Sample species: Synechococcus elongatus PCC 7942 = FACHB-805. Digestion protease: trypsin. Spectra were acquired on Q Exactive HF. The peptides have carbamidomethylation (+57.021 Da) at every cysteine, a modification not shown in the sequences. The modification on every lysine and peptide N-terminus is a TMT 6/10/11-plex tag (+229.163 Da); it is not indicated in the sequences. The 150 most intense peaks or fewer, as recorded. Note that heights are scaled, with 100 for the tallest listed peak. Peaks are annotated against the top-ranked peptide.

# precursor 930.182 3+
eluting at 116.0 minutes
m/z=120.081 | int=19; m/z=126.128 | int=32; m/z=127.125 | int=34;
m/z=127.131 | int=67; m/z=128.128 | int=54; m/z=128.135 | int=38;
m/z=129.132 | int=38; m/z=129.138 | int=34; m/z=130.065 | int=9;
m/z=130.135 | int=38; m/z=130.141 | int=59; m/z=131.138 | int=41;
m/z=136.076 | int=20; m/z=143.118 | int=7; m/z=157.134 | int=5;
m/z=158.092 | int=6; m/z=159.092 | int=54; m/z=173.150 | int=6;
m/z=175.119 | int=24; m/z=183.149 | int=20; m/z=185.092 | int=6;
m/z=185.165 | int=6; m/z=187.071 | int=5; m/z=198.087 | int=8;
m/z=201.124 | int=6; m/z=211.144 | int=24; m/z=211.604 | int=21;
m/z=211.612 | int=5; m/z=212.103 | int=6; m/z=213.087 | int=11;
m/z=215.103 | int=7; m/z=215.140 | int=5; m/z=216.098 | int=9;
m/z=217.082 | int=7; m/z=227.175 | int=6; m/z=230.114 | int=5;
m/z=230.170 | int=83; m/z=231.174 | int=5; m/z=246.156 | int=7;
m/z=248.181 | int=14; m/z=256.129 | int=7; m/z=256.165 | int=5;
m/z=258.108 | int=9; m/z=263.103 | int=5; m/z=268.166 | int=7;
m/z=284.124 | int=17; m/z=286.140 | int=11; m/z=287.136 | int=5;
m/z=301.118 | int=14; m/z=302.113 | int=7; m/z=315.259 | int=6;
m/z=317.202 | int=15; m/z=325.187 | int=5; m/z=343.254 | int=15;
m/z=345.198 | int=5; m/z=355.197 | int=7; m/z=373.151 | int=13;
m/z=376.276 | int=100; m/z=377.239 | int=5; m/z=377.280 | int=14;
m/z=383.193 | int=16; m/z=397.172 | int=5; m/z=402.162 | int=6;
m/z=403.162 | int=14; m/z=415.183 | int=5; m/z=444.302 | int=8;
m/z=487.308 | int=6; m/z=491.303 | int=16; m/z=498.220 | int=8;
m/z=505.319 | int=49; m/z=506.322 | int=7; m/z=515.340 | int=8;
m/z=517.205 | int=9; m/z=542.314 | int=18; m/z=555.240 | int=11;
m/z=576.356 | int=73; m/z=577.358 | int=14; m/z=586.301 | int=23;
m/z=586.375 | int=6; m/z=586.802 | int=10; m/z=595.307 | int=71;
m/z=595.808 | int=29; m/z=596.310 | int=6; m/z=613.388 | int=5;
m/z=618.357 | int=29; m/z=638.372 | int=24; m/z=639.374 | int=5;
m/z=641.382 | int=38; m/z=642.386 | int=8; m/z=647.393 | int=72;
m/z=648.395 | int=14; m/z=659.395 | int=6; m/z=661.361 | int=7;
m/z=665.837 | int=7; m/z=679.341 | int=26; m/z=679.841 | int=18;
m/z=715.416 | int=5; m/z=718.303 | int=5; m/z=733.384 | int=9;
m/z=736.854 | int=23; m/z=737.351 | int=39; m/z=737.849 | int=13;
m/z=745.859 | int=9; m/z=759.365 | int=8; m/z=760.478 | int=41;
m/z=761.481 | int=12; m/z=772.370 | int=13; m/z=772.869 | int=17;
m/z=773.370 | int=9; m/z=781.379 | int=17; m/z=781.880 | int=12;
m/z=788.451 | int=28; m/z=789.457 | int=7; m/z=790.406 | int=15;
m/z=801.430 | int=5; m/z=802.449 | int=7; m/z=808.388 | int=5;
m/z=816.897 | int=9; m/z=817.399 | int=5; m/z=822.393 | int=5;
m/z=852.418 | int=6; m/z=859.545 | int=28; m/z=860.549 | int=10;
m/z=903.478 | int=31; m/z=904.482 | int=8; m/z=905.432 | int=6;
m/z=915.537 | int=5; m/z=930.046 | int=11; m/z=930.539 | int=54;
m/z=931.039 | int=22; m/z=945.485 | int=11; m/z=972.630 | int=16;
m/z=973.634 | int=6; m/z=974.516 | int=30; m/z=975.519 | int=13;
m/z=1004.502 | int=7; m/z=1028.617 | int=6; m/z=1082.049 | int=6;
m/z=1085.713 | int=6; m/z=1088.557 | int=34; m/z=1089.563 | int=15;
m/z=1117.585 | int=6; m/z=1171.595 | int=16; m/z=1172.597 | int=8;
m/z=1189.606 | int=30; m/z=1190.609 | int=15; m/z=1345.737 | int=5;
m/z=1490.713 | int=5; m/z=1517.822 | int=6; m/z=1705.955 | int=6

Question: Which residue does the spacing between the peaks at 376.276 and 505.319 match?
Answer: That is a gap of 129.043, so it matches glutamate (E) (residue mass 129.043).

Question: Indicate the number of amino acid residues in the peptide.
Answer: Number of residues: 22.

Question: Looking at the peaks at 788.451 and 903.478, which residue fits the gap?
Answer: The residue mass of aspartate (D) is 115.027, which matches the gap of 115.027.

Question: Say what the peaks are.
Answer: 120.081 imm F, 126.128 tag reporter, 127.125 tag reporter, 127.131 tag reporter, 128.128 tag reporter, 128.135 tag reporter, 129.132 tag reporter, 129.138 tag reporter, 130.135 tag reporter, 130.141 tag reporter, 131.138 tag reporter, 159.092 imm W, 187.071 DA internal, 198.087 NT-H2O internal, 216.098 NT internal, 227.175 LL internal, 230.170 tag ion, 231.174 tag ion 13C, 256.165 AAL internal, 258.108 DAA internal, 263.103 FD internal, 287.136 ANT internal, 302.113 WD internal, 317.202 b1, 325.187 PQV internal, 373.151 WDA internal, 376.276 y1, 377.280 y1 13C, 402.162 DANT internal, 403.162 TWD internal, 487.308 y2-H2O, 505.319 y2, 506.322 y2 13C, 517.205 NTWD internal, 542.314 b3, 576.356 y3, 577.358 y3 13C, 613.388 a4, 641.382 b4, 642.386 b4 13C, 647.393 y4, 648.395 y4 13C, 760.478 y5, 761.481 y5 13C, 788.451 b5, 789.457 b5 13C, 859.545 y6, 860.549 y6 13C, 903.478 b6, 904.482 b6 13C, 972.630 y7, 973.634 y7 13C, 974.516 b7, 975.519 b7 13C, 1085.713 y8, 1088.557 b8, 1089.563 b8 13C, 1171.595 b9-H2O, 1172.597 b9-H2O 13C, 1189.606 b9, 1190.609 b9 13C, 1490.713 b11

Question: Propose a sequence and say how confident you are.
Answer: SPQVFDANTWDAAALLVLAAEK (prob. 99%)